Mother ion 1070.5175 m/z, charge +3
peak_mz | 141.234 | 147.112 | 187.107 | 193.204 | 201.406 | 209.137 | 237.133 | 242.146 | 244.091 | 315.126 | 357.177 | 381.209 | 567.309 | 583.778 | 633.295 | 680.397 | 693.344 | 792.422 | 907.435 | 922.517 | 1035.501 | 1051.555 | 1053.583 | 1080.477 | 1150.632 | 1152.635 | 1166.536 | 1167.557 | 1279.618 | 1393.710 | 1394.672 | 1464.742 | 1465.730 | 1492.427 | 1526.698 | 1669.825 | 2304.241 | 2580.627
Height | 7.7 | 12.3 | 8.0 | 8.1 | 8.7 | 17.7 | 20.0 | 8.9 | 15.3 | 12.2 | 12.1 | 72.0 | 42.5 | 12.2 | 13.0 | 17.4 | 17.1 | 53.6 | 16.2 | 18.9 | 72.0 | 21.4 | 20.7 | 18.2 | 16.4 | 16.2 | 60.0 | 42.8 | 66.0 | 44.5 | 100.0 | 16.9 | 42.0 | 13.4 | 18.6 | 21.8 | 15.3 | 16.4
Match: HVVLDEVDQMLDM[+15.9949]GFADQVEEILSVAYK
Probability: 99%
Modified residues: oxidation on M13
Chemical formula: C141H221N33O48S2
Error: -0.0 ppm
Share of listed intensity explained: 73%
From protein: Nucleolar RNA helicase 2 (DDX21, Q9NR30)
Location: 335-362
Species: Homo sapiens
Neutral mass: 3208.531 Da
Order not fixed by the main ion series: H1-V2, V3-E6, M13-F15, D17-Q18, E21-I22, S24-V25, A26-Y27
Ions assigned: y1 at 147.11, int SV at 187.11, a2 at 209.14, b2 at 237.13, int DQ at 244.09, int ADQ at 315.13, int QVE at 357.18, y3 at 381.21, y5 at 567.31, b10(2+) at 583.78, y6 at 680.40, b6 at 693.34, b7 at 792.42, b8 at 907.44, y8 at 922.52, b9 at 1035.50, y9 at 1051.56, y10 at 1150.63, b10 at 1166.54, b11 at 1279.62, y12 at 1393.71, b12 at 1394.67, y13 at 1464.74

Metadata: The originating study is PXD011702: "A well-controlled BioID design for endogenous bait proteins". Species: Homo sapiens. Recorded for this sample: strain: HCT116; material: cells; treatment: doxorubicin and biotin; dose: doxorubicin 1 µM; biotin 50 µM; time: 24 h; medium: McCoy's 5A with dialyzed FBS; extract: streptavidin enrichment of biotinylated proteins. Proteins were cut into peptides with trypsin. Source instrument: Q Exactive. Peaks come from MaxQuant's processed lists, in which most multiply charged fragments are given as 1+.